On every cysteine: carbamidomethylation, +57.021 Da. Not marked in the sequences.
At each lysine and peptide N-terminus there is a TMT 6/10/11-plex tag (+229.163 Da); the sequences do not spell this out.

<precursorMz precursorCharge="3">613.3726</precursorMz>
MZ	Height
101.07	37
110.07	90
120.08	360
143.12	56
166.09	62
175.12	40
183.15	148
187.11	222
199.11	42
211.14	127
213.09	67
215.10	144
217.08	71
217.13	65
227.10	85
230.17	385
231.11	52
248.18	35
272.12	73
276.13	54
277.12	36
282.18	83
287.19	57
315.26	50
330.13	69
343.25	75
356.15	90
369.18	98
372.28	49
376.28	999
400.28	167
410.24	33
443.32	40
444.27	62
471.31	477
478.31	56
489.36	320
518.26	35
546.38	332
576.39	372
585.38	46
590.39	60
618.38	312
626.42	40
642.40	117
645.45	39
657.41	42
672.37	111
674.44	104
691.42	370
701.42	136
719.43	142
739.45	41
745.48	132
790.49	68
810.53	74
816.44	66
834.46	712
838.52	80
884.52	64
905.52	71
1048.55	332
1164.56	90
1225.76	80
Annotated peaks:
230.17  whole tag
315.26  a1
343.25  b1
356.15  int(PEE)
376.28  y1
489.36  y2
546.38  y3
585.38  b3
642.40  b4
645.45  y4
739.45  b5
810.53  a6
838.52  b6
Hits:
1) LLEGPVPEEVGLK, very high, 99%
Modified residues: only the fixed ones
Molecular formula: C79[13C]8H146N16[15N]2O24
Precursor error: -0.4 ppm
Bonds covered: 9 of 12
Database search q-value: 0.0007
Protein match: Protein AHNAK2 (AHNAK2, Q8IVF2)
Species: Homo sapiens
Observed mass: 1837.096 Da
Order not fixed by the main ion series: L2-E3, P7-E9

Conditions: organism=Homo sapiens. Recorded for this sample: material: esophageal biopsy; multiplexed: Barrett's esophagus, paired adjacent normal and non-Barrett's control biopsies. enzyme=trypsin. Instrument used: Q Exactive HF-X. Where isotope peaks gave a fragment's charge, it was converted to its singly charged m/z.